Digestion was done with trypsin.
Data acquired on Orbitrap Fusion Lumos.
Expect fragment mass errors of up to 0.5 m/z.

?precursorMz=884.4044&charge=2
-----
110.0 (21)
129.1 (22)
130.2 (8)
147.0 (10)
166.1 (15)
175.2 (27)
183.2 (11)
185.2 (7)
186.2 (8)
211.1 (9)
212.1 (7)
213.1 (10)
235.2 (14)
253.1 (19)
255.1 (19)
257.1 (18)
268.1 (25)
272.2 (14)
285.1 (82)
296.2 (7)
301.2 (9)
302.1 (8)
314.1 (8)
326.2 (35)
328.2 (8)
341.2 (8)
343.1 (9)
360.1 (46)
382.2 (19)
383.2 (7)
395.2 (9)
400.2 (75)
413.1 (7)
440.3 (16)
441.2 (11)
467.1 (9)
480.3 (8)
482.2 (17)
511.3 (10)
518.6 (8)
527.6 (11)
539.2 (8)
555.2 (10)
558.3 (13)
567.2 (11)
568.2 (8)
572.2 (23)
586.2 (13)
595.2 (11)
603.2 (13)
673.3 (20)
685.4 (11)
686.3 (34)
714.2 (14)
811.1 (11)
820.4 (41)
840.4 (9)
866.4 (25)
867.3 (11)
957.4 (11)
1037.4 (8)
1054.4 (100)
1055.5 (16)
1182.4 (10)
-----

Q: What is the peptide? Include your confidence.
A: FHDWQPHFTPDNAR, probability 99%

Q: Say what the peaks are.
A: imm. H at 110.0, y1 at 175.2, a2 at 257.1, b2 at 285.1, y3-17 at 343.1, y3 at 360.1, b3-18 at 382.2, b3 at 400.2, b8-18(2+) at 539.2, y5-17 at 555.2, a4 at 558.3, y5 at 572.2, b4 at 586.2, y6 at 673.3, a5 at 686.3, b5 at 714.2, y7 at 820.4, y8 at 957.4, y9-17 at 1037.4, y9 at 1054.4, y9 isotope at 1055.5, y10 at 1182.4

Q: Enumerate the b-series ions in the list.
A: b2, b3, b4 and b5.